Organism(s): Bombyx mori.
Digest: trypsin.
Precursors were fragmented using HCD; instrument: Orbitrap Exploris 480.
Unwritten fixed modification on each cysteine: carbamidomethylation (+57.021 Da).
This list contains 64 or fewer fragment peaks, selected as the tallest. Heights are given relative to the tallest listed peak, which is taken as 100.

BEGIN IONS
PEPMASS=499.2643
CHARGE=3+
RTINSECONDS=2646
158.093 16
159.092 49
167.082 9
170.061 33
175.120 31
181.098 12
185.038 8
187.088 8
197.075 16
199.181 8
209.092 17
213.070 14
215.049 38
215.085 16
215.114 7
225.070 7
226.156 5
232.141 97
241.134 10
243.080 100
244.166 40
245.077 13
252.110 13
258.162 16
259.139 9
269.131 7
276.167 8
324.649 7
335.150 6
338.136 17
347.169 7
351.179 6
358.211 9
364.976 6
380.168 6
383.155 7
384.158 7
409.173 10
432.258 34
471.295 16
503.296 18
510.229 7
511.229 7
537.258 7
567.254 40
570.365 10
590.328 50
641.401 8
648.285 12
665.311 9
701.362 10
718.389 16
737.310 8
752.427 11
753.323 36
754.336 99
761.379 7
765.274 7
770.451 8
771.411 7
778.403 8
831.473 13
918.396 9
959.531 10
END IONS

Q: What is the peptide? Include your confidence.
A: WVNHQLQSAGVTR 99%

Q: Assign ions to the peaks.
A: 158.09 (y1-17); 159.09 (imm W); 175.12 (y1); 258.16 (a2); 259.14 (y2-17); 269.13 (b4^2); 276.17 (y2); 324.65 (b5-17^2); 351.18 (int(VNH)); 358.21 (y3-17); 380.17 (int(NHQ)); 432.26 (y4); 503.30 (y5); 537.26 (b4); 590.33 (y6); 648.29 (b5-17); 701.36 (y7-17); 718.39 (y7); 761.38 (b6-17); 778.40 (b6); 831.47 (y8); 959.53 (y9)